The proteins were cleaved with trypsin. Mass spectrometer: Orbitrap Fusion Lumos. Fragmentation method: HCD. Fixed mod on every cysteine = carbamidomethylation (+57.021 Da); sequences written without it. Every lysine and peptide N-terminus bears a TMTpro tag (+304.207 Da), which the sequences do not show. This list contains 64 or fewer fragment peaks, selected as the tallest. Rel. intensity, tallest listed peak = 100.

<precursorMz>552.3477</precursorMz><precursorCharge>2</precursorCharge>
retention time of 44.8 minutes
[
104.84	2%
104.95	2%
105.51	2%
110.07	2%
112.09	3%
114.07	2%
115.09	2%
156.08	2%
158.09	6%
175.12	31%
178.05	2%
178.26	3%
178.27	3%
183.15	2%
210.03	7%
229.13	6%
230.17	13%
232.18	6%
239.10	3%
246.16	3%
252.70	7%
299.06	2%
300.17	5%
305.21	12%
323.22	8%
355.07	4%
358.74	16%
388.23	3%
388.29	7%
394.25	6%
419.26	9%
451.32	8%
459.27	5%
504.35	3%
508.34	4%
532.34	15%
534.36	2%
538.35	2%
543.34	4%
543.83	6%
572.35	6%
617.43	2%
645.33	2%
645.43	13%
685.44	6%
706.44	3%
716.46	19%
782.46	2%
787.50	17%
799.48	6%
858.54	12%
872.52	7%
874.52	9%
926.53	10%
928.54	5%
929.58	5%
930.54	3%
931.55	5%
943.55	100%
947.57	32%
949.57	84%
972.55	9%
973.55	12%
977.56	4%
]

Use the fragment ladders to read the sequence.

The precursor m/z of 552.3477 at charge 2+ translates to a neutral mass of 1102.681 Da.

Here is the y series, read from the C-terminus and starting from water plus a proton (19.018):
y1 175.12: +156.10 = R
y2 246.16: +71.04 = A
y4 388.23: +142.07 = possibly A + A
y5 459.27: +71.04 = A
y6 572.35: +113.08 = L/I
y7 685.44: +113.09 = L/I
Between the last y ion and the whole peptide (MH+): 418.25 = N with the terminal +304.21

b ladder, read from the N-terminal end, beginning with a proton (1.007):
b1 419.26: +418.25 = N with the terminal +304.21
b2 532.34: +113.08 = L/I
b3 645.43: +113.09 = L/I
b4 716.46: +71.03 = A
b5 787.50: +71.04 = A
b6 858.54: +71.04 = A
b7 929.58: +71.04 = A
Remainder from the last b ion to MH+ minus water: 156.10 = R

The match is the peptide NLLAAAAR. Its calculated mass is 1102.678 Da. Caveat: nothing in these steps tells L from I.

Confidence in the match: very strong
Interpreted peaks: 112.09 R-NH3 immonium, 158.09 y1-NH3, 175.12 y1, 229.13 y2-NH3, 246.16 y2, 300.17 y3-NH3, 305.21 cleaved tag, 388.23 y4, 419.26 b1, 459.27 y5, 504.35 a2, 532.34 b2, 543.34 precursor-H2O^2, 543.83 precursor-NH3^2, 572.35 y6, 617.43 a3, 645.43 b3, 685.44 y7, 716.46 b4, 787.50 b5, 858.54 b6, 929.58 b7